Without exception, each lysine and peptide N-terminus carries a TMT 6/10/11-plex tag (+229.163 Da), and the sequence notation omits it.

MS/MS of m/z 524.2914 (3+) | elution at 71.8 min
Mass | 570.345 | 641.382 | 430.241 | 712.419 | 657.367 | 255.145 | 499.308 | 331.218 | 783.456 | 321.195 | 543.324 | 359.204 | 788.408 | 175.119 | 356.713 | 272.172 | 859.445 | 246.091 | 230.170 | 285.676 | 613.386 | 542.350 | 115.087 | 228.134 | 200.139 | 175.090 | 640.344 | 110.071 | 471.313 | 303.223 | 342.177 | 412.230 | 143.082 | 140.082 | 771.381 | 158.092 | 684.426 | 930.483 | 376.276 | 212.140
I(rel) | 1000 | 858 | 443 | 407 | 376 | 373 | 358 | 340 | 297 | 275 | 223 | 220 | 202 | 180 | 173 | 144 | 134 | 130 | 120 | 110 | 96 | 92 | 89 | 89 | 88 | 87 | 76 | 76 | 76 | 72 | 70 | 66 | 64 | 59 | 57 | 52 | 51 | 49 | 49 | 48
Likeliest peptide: TPAAAAAMNLASPR
Certainty: very strong, 99%
Other candidates: nothing close
Modifications: only the fixed ones; Error: +1.5 ppm; Bond coverage: 12 of 13; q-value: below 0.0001; Order not shown by the fragments: P2-A3
Assignments: 175.119 = y1 | 272.172 = y2 | 359.204 = y3 | 430.241 = y4 | 543.324 = y5 | 657.367 = y6 | 788.408 = y7 | 859.445 = y8 | 930.483 = y9 | 331.218 = b1 | 499.308 = b3 | 570.345 = b4 | 641.382 = b5 | 712.419 = b6 | 783.456 = b7 | 158.092 = y1-NH3 | 255.145 = y2-NH3 | 342.177 = y3-NH3 | 412.230 = y4-H2O | 640.344 = y6-NH3 | 771.381 = y7-NH3 | 303.223 = a1 | 471.313 = a3 | 542.350 = a4 | 613.386 = a5 | 684.426 = a6 | 115.087 = internal-AA-CO | 143.082 = internal-AA | 200.139 = internal-NL-CO | 228.134 = internal-NL | 246.091 = internal-MN | 230.170 = intact tag

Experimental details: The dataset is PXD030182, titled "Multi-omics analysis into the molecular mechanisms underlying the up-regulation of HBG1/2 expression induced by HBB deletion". The sample was sourced from Homo sapiens. enzyme=trypsin. The peptide ions were fragmented by HCD; the mass spectrometer was LTQ Orbitrap.